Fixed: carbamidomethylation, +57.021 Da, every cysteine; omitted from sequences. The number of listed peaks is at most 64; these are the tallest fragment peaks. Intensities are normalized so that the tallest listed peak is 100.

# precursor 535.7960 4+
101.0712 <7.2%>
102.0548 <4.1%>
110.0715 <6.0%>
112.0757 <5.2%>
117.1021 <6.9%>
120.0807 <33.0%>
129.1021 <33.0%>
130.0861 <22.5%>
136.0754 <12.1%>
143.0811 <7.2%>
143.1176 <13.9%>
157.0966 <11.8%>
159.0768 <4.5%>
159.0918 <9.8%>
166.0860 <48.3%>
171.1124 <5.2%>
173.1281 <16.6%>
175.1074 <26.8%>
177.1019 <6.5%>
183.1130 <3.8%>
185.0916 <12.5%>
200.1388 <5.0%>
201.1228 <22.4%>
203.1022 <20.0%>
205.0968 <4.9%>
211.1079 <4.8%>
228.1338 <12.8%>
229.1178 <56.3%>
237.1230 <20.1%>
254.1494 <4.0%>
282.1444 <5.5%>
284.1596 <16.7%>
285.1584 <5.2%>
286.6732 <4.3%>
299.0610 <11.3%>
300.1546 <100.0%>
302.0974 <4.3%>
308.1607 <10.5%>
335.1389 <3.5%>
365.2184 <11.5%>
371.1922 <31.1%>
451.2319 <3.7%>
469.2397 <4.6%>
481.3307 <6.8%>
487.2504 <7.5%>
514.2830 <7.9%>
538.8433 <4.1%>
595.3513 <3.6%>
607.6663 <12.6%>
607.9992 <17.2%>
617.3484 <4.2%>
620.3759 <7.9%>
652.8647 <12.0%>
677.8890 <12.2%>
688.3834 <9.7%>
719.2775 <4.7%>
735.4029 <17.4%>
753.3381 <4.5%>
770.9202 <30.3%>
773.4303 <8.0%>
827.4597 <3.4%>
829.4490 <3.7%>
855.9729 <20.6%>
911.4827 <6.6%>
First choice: TTVQGIADDYDKKKLVKAF
Certainty: 0.99
Modifications: none; Precursor error: -1.2 ppm; Explained intensity: 52%; Residues the ladder does not order: V3-Q4, K12-V16
What each peak is: 300.1546 (int(IAD)), 166.0860 (y1), 120.0807 (immonium F), 770.9202 (y13 2+), 175.1074 (a2), 855.9729 (y15 2+), 237.1230 (y2), 203.1022 (b2), 735.4029 (y12 2+), 284.1596 (b3-H2O), 185.0916 (b2-H2O), 677.8890 (y11 2+), 136.0754 (immonium Y), 365.2184 (y3), 514.2830 (y13 3+), 620.3759 (y10 2+), 487.2504 (b5), 101.0712 (immonium Q), 481.3307 (y8 2+), 911.4827 (y16-NH3 2+), 469.2397 (b5-H2O), 302.0974 (int(ADD)), 538.8433 (y9 2+), 183.1130 (y3 2+), 827.4597 (y14 2+)

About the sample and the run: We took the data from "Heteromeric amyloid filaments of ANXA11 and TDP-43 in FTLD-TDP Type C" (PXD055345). The sample comes from Homo sapiens. The protease here was chymotrypsin. The mass spectrometer used was Q Exactive Plus, with HCD as the fragmentation method.